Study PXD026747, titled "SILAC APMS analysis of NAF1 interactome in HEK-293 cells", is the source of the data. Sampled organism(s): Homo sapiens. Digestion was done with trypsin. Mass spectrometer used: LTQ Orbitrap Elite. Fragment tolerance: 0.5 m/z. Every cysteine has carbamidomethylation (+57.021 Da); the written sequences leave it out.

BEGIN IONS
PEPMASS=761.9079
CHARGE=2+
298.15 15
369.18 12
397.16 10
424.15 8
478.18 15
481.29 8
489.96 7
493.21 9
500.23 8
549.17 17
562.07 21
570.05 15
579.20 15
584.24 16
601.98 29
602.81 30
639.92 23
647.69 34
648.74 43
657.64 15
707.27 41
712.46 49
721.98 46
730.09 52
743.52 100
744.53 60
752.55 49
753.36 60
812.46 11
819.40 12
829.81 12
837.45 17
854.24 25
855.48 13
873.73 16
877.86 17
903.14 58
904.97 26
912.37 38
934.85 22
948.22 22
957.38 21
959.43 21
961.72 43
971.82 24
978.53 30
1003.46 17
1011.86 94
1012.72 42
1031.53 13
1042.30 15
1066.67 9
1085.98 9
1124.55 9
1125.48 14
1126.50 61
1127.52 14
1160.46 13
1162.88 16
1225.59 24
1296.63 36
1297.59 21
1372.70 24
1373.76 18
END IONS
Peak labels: 478.18 y4, 837.45 y7, 1126.50 y10, 1225.59 y11, 1296.63 y12, 648.74 y12(2+), 298.15 b3, 397.16 b4, 1160.46 b11, 1372.70 b13, 819.40 y7-H2O, 957.38 b9-NH3, 369.18 a4, 753.36 precursor-H2O(2+), 1127.52 y10 iso1, 1297.59 y12 iso1, 1373.76 b13 iso1
Likeliest peptide: ILAVDSSCQADLVK[Label:2H(4)], probability 99%
Mods: a SILAC label on K14
Error: +0.1 ppm
Intensity explained: 25%
Bonds covered: 7 of 13
Species: Homo sapiens
Observed mass: 1521.801 Da